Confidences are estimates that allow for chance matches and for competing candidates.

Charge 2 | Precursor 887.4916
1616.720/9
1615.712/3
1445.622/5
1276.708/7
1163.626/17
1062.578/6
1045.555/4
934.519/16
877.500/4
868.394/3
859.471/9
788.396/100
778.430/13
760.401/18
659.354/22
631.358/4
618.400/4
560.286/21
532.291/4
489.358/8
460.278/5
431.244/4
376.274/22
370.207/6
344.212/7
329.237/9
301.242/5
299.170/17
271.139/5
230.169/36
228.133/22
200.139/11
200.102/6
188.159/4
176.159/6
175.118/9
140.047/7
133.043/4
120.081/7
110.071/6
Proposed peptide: NLAAQITQGVC(+57.02)EIK(+229.16)
Reliability: confident, 99%
Chemical formula: C73[13C]4H133N20[15N]O24S
Monoisotopic mass: 1772.9658 Da
Intensity explained: 42%
Backbone bonds with an ion: 12 of 13
From protein: VWFA domain-containing protein (NEMVEDRAFT_v1g197242, A7RHL3)
Organism: Nematostella vectensis
Observed mass: 1772.969 Da
Order not fixed by the main ion series: N1-L2
Peak identities:
1616.720/9 = unassigned
1615.712/3 = unassigned
1445.622/5 = unassigned
1276.708/7 = y9
1163.626/17 = y8
1062.578/6 = y7
1045.555/4 = y7-NH3
934.519/16 = y6
877.500/4 = y5
868.394/3 = unassigned
859.471/9 = unassigned
788.396/100 = unassigned
778.430/13 = y4
760.401/18 = unassigned
659.354/22 = unassigned
631.358/4 = unassigned
618.400/4 = y3
560.286/21 = unassigned
532.291/4 = unassigned
489.358/8 = y2
460.278/5 = unassigned
431.244/4 = unassigned
376.274/22 = y1
370.207/6 = b4
344.212/7 = unassigned
329.237/9 = unassigned
301.242/5 = unassigned
299.170/17 = b3
271.139/5 = internal-AAQ
230.169/36 = whole tag
228.133/22 = b2
200.139/11 = a2
200.102/6 = unassigned
188.159/4 = unassigned
176.159/6 = unassigned
175.118/9 = unassigned
140.047/7 = unassigned
133.043/4 = immonium C(cam)
120.081/7 = unassigned
110.071/6 = unassigned

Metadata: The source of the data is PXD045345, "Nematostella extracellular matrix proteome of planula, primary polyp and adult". Species sampled: Nematostella vectensis. Experimental condition: material: decellularized mesoglea (extracellular matrix). Enzyme used for proteolysis: trypsin. The instrument used was Q Exactive.